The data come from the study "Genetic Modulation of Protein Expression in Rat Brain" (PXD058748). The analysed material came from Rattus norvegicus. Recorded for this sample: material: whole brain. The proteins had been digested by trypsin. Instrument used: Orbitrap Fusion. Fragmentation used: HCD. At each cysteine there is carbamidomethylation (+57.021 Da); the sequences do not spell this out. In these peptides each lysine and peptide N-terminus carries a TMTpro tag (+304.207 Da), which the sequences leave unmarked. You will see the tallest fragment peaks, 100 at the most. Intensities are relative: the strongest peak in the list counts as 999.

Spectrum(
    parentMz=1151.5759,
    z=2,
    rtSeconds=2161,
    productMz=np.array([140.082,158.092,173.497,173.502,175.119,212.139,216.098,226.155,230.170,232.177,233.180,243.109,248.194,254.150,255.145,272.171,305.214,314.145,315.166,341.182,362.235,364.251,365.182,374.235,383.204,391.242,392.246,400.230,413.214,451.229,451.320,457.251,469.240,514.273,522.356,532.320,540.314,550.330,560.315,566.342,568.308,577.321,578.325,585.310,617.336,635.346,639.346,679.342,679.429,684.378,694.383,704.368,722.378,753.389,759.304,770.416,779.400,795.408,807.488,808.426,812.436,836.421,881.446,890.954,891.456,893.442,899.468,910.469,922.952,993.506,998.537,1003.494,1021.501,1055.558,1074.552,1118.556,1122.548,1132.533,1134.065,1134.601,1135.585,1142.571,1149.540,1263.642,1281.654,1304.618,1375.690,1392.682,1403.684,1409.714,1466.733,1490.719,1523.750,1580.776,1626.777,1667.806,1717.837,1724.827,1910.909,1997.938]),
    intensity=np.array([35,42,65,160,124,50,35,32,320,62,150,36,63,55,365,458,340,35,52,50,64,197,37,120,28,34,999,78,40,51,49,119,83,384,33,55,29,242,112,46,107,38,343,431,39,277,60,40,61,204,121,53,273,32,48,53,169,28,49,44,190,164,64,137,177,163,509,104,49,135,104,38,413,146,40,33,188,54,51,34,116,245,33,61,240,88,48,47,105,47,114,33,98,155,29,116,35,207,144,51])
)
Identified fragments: 175.119 -> y1 +R, 272.171 -> y2 +P, 400.230 -> y3 +Q, 457.251 -> y4 +G, 514.273 -> y5 +G, 585.310 -> y6 +A, 684.378 -> y7 +V, 812.436 -> y8 +Q, 899.468 -> y9 +S, 998.537 -> y10 +V, 1055.558 -> y11 +G, 1281.654 -> y13 +EP, 1409.714 -> y14 +Q, 1466.733 -> y15 +G, 1523.750 -> y16 +G, 1580.776 -> y17 +G, 1667.806 -> y18 +S, 1724.827 -> y19 +G, 1910.909 -> y20 +W, 392.246 -> b1 +S, 578.325 -> b2 +W, 635.346 -> b3 +G, 722.378 -> b4 +S, 779.400 -> b5 +G, 836.421 -> b6 +G, 893.442 -> b7 +G, 1021.501 -> b8 +Q, 1304.618 -> b11 +EPG, 1403.684 -> b12 +V, 1490.719 -> b13 +S, 1717.837 -> b15 +QV, 158.092 -> y1-NH3, 255.145 -> y2-NH3, 383.204 -> y3-NH3, 795.408 -> y8-NH3, 1134.601 -> y12-H2O, 1135.585 -> y12-NH3, 1263.642 -> y13-H2O, 1392.682 -> y14-NH3, 560.315 -> b2-H2O, 617.336 -> b3-H2O, 704.368 -> b4-H2O, 1003.494 -> b8-H2O, 1132.533 -> b9-H2O, 364.251 -> a1, 550.330 -> a2, 694.383 -> a4, 808.426 -> a6, 993.506 -> a8, 1375.690 -> a12, 1142.571 -> precursor-H2O++, 216.098 -> int SQ, 243.109 -> int GGQ, 254.150 -> int PGV, 314.145 -> int AGGQ, 315.166 -> int VSQ, 341.182 -> int PGVS, 469.240 -> int PGVSQ, 568.308 -> int PGVSQV, 305.214 -> whole tag
Candidate: SWGSGGGQEPGVSQVAGGQPR [99%]
Molecular formula: C91[13C]7H153N29[15N]2O33 | Precursor mass error: -2.2 ppm | Explained intensity: 78% | From protein: RELT-like protein 2 (Rell2, Q5FVJ4) | Position in protein: 192-212 | Species: Rattus norvegicus | Precursor neutral mass: 2301.137 Da | Residues whose order the peaks leave open: E9-P10